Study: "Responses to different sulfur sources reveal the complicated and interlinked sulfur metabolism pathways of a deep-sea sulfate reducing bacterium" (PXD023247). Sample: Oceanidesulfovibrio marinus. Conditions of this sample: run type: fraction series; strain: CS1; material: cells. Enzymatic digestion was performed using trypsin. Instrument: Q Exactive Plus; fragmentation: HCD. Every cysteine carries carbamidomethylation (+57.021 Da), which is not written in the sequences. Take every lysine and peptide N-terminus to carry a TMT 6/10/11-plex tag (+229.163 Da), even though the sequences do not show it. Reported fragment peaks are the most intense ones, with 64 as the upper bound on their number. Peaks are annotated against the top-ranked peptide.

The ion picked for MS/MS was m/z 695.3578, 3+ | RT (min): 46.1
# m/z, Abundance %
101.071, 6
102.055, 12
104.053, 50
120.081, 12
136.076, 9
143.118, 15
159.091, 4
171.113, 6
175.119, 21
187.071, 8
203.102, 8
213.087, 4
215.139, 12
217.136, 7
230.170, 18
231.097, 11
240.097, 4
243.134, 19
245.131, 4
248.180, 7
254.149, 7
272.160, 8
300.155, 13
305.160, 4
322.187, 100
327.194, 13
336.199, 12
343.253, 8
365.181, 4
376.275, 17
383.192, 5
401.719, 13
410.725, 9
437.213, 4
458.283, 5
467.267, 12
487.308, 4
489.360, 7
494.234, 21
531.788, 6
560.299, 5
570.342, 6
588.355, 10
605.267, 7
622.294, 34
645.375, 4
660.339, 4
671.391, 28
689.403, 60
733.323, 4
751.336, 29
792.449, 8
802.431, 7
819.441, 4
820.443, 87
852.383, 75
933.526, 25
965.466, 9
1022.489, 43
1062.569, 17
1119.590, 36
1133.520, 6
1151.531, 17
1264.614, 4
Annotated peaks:
y1 +R: 175.119
y2 +F: 322.187
y3 +D: 437.213
y4 +G: 494.234
y5 +Q: 622.294
y6 +E: 751.336
y7 +T: 852.383
y8 +I: 965.466
y9 +G: 1022.489
y10 +E: 1151.531
y11 +L: 1264.614
b1 +I: 343.253
b3 +GS: 487.308
b4 +T: 588.355
b5 +T: 689.403
b6 +M: 820.443
b7 +L: 933.526
b8 +E: 1062.569
b9 +G: 1119.590
y2-NH3: 305.160
y5-NH3: 605.267
y6-H2O: 733.323
y10-H2O: 1133.520
b4-H2O: 570.342
b5-H2O: 671.391
b6-H2O: 802.431
a6: 792.449
int. GI-CO: 143.118
int. GI: 171.113
int. EG: 187.071
int. TT: 203.102
int. TE-H2O: 213.087
int. IT: 215.139
int. ML-CO: 217.136
int. TE: 231.097
int. LE: 243.134
int. ML: 245.131
int. GIT-H2O: 254.149
int. GIT: 272.160
int. LEG: 300.155
Q immonium: 101.071
E immonium: 102.055
M immonium: 104.053
F immonium: 120.081
intact tag: 230.170
ID: IGSTTMLEGITEQGDFR
Reliability: secure
Modified residues: only the fixed ones | Intensity explained: 86% | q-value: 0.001 | Protein match: Chaperone protein ClpB (clpB, A0ABX6NDD3) | Residues: 732-748 | Species: Oceanidesulfovibrio marinus | Precursor neutral mass: 2083.052 Da | Termini: one end was not made by the enzyme | Order taken from the database: G2-S3